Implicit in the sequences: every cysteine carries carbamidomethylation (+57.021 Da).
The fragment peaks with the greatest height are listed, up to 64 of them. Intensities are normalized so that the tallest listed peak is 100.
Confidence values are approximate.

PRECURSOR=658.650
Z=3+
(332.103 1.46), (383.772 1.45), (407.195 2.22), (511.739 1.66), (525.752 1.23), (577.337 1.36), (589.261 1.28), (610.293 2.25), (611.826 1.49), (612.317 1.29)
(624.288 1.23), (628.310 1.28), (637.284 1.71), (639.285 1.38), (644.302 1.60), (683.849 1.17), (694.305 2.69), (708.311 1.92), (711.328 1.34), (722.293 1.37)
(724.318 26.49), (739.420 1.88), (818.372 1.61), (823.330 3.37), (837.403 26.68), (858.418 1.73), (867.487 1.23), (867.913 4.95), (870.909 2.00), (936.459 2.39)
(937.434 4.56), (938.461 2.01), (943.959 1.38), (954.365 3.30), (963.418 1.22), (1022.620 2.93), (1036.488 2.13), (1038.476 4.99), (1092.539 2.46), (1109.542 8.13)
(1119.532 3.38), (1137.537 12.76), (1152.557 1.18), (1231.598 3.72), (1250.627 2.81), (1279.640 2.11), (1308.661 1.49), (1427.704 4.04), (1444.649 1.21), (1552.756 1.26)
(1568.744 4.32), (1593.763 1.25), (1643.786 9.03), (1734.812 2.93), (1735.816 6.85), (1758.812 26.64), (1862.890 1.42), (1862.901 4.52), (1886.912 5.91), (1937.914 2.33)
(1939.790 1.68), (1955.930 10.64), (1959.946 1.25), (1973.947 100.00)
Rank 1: SKDSEFKDTVISETMEK [99%]
Mods: none; Molecular formula: C83H136N20O33S; Theoretical neutral mass: 1972.9299 Da; Order not shown by the fragments: S4-E5, E13-T14, M15-K17
Ions assigned:
| m/z | ion |
|---|---|
| 407.195 | y3+ |
| 637.284 | y5+ |
| 694.305 | b6+ |
| 724.318 | y6+ |
| 837.403 | y7+ |
| 870.909 | y15-H2O++ |
| 936.459 | y8+ |
| 937.434 | b8+ |
| 943.959 | y16++ |
| 1038.476 | b9+ |
| 1109.542 | a10+ |
| 1119.532 | b10-H2O+ |
| 1137.537 | b10+ |
| 1152.557 | y10+ |
| 1250.627 | b11+ |
| 1427.704 | y12+ |
| 1643.786 | y14+ |
| 1758.812 | y15+ |
| 1886.912 | y16+ |
| 1973.947 | precursor+ |

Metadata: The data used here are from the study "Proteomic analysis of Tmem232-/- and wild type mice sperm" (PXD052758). organism=Mus musculus. Conditions of this sample: material: sperm from caudal epididymis; time: 8 weeks old; multiplexed genotypes: Tmem232 knockout and wild type. Protease used: trypsin. Run on timsTOF Pro. Where isotope peaks gave a fragment's charge, it was converted to its singly charged m/z.